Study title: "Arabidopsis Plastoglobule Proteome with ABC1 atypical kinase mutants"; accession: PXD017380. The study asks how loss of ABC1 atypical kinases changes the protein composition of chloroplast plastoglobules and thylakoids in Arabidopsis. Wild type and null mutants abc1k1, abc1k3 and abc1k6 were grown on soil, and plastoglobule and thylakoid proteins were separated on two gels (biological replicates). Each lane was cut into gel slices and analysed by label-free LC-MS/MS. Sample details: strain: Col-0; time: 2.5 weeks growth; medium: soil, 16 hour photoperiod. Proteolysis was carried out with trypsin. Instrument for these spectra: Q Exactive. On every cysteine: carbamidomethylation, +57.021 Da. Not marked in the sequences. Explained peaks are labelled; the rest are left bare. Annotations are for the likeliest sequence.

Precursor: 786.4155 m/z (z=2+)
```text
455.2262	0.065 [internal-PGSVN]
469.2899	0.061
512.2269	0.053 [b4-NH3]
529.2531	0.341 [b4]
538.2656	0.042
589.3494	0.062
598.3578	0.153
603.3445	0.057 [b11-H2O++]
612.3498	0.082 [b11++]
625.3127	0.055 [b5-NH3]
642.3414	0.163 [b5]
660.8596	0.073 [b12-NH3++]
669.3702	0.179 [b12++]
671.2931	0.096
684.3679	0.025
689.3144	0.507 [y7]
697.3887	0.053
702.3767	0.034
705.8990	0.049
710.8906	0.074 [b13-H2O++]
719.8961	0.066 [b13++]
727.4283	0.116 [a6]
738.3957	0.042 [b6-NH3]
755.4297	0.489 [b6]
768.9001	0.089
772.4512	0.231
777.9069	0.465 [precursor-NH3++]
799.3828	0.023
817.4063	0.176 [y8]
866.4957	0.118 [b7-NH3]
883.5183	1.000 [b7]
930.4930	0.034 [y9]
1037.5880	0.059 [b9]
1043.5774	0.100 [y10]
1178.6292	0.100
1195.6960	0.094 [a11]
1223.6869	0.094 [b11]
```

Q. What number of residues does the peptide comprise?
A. Length: 14 residues.

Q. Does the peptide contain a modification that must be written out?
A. None.

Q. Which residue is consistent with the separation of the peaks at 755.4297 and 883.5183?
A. It works out to 128.0886, which fits lysine (K) (residue mass 128.0950).

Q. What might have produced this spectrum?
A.
1) RWADIIKPGSVNTD | 99%

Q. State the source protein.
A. Photosystem I chlorophyll a/b-binding protein 2, chloroplastic (LHCA2, Q9SYW8), residues 155 to 168 (not unique: other genes encoding it, 1).

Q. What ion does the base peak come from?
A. m/z 883.5183: b7, the first 7 residues (RWADIIK), charge 1+.